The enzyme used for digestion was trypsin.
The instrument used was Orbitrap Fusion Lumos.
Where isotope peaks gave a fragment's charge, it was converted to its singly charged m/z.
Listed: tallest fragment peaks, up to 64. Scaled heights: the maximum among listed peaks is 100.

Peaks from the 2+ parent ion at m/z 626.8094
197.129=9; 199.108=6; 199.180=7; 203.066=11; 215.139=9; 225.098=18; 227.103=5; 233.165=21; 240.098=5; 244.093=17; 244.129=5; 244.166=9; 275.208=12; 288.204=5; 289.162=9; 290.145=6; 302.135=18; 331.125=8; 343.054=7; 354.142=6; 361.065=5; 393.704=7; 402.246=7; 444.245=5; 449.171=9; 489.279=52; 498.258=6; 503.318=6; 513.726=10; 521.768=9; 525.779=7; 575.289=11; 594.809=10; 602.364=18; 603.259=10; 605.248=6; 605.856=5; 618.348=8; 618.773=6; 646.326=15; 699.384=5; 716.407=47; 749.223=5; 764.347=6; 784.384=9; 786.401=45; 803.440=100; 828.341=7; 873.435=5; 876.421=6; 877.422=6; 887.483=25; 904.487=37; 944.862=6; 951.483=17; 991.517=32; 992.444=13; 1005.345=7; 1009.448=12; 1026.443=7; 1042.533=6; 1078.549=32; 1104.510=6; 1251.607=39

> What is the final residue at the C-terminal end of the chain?
Arginine, written R.

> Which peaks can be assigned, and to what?
289.16 -> y2 | 402.25 -> y3 | 489.28 -> y4 | 602.36 -> y5 | 716.41 -> y6 | 803.44 -> y7 | 904.49 -> y8 | 991.52 -> y9 | 1078.55 -> y10 | 764.35 -> b8 | 699.38 -> y6-NH3 | 244.09 -> b3-H2O | 331.13 -> b4-H2O

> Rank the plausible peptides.
SSSSTSNLSLNR 99%

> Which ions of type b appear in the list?
b8.

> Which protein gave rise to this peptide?
Regulator of calcineurin 2 (RCN2, Q12044), residues 185 to 196.